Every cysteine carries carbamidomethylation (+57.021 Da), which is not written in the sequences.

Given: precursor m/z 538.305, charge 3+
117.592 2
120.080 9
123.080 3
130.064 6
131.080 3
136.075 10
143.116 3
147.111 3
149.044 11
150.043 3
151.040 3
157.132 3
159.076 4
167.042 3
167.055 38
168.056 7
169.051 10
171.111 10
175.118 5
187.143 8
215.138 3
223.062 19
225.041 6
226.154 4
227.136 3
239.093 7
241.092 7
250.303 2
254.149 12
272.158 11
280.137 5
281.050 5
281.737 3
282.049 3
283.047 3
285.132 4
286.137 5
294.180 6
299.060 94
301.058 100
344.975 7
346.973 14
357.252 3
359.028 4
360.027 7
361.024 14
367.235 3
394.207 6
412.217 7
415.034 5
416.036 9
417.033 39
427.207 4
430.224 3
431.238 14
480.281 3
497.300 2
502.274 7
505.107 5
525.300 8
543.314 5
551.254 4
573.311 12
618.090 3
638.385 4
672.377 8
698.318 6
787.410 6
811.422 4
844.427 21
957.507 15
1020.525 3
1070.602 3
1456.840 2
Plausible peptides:
  IGTLSAILGDVAAHFK (99%)
Elemental formula: C74H121N19O21
Theoretical neutral mass: 1611.8984 Da
Intensity explained: 25%
Backbone bonds with an ion: 12 of 15
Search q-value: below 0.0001
From protein: YcfA family protein (NITMOv2_3350, A0A0K2GGJ1)
Organism: Nitrospira moscoviensis
Measured neutral mass: 1611.893 Da
Marked peaks: y8 = 844.427; y9 = 957.507; y3 = 431.238; y5 = 573.311; b3-H2O = 254.149; b3 = 272.158; b2 = 171.111; immonium F = 120.080; b6-H2O = 525.300; y6 = 672.377; y4 = 502.274; y7 = 787.410; y2 = 294.180; y7²⁺ = 394.207; AAH internal = 280.137; b6 = 543.314; LGD internal = 286.137; b7-H2O = 638.385; AAHF internal = 427.207; y10 = 1070.602; a2 = 143.116; b4-H2O = 367.235; y1 = 147.111

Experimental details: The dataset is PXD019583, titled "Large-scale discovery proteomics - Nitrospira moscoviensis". The sample analysed here came from Nitrospira moscoviensis. Conditions of this sample: run type: fraction series; strain: M-1; genome: NZ_CP011801.1; material: cells; medium: NOB mineral salts medium with nitrite; setting: membrane bioreactor, steady state; extract: soluble protein fraction, high pH reversed-phase fractionated; fraction: high pH fraction 8. Proteins were cut into peptides with trypsin. Instrument | Q Exactive.